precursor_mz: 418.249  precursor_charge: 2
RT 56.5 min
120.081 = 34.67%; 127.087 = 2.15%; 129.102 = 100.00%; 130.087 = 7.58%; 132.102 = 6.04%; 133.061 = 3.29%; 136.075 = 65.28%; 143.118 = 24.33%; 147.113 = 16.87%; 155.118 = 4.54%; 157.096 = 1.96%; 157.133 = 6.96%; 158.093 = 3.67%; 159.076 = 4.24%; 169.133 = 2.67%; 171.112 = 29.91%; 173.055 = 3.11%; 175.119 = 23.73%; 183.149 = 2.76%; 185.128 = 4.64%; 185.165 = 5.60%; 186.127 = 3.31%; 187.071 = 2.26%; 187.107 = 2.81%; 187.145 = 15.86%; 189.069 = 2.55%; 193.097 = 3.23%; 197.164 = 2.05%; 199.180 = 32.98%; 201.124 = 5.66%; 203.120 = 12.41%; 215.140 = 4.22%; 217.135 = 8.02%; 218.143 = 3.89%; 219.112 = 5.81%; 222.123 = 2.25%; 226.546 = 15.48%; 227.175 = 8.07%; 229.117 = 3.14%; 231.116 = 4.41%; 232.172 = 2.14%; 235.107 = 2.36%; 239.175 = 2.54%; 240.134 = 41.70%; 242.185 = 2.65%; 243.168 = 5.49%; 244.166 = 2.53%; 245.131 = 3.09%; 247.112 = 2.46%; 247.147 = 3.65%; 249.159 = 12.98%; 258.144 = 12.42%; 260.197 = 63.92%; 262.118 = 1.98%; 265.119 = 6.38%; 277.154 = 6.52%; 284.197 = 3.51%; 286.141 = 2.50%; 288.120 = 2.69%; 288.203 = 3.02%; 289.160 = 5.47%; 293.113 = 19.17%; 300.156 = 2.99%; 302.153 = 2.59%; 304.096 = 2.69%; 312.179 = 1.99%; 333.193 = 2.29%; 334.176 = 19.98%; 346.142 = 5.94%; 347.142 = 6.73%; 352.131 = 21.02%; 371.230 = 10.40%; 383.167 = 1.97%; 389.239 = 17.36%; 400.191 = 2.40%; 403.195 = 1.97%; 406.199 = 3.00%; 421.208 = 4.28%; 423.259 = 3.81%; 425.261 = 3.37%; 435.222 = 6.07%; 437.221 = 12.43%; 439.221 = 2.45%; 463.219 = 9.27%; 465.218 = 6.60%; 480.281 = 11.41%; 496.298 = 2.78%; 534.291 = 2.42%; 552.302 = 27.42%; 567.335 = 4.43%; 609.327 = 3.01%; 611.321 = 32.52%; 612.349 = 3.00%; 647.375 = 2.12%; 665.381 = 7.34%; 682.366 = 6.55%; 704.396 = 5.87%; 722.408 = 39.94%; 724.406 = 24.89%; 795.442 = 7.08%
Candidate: LGIELYK (tentative, 50%) / LGLYEKL (speculative, 20%) / none of these (speculative, 30%)
Another sequence also explains some of the peaks.
Neutral mass: 834.483 Da
Fragment matches (best match): {"y1-H2O": 129.102, "y1-NH3": 130.087, "immonium Y": 136.075, "a2": 143.118, "y1": 147.113, "b2": 171.112, "b3": 284.197, "internal GIE": 300.156, "y5++": 333.193, "internal ELY": 406.199, "y3": 423.259, "y4-H2O": 534.291, "y4": 552.302, "y5-H2O": 647.375, "y5": 665.381, "y6-H2O": 704.396, "y6": 722.408}

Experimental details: Taxon: Fervidobacterium pennivorans DSM 9078. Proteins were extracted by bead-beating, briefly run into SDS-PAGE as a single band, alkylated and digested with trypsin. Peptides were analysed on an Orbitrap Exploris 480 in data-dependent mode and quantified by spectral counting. enzyme=trypsin. The spectra were recorded on Orbitrap Exploris 480.